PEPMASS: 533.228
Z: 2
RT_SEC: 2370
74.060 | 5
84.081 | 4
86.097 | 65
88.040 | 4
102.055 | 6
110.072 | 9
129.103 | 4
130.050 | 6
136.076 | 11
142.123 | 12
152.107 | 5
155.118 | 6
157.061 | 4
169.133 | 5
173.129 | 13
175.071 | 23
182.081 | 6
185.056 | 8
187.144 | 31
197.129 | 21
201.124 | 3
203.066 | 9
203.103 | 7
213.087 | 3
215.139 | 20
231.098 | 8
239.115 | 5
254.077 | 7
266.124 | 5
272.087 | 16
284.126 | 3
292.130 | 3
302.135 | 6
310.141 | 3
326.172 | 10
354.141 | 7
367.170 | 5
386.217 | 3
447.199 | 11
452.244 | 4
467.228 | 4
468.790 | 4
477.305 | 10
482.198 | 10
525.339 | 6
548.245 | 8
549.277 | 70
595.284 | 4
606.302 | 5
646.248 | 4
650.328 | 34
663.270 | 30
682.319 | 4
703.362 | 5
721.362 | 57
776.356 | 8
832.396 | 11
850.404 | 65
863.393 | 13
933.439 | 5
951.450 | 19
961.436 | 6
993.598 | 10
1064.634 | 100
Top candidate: DSSIDTHQY (very strong)
Modified residues: none; Elemental formula: C44H64N12O19; Matched intensity: 30%; Source protein: Putative Polycomb group protein ASXL2 (ASXL2, Q76L83); Protein's organism: Homo sapiens
Marked peaks: 86.097 is imm L/I, 663.270 is y5, 175.071 is a2, 272.087 is b3-H2O, 863.393 is y7, 136.076 is imm Y, 447.199 is y3, 482.198 is int(DTHQ), 203.066 is b2, 110.072 is imm H, 776.356 is y6, 185.056 is b2-H2O, 548.245 is y4, 354.141 is int(DTH), 182.081 is y1, 367.170 is int(THQ), 74.060 is imm T, 646.248 is y5-NH3, 467.228 is int(IDTH), 88.040 is a1, 310.141 is y2, 292.130 is y2-H2O
Another precursor seems to contribute: LTEATPNRY (2+), giving 215.139 is b2, 549.277 is y4, 650.328 is y5, 721.362 is y6, 850.404 is y7, 951.450 is y8

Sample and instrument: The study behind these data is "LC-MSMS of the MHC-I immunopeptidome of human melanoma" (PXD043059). organism=Homo sapiens. Experimental condition: extract: MHC class I immunoprecipitated peptides. No protease step here; the peptides were measured undigested. Analysis was carried out on orbitrap.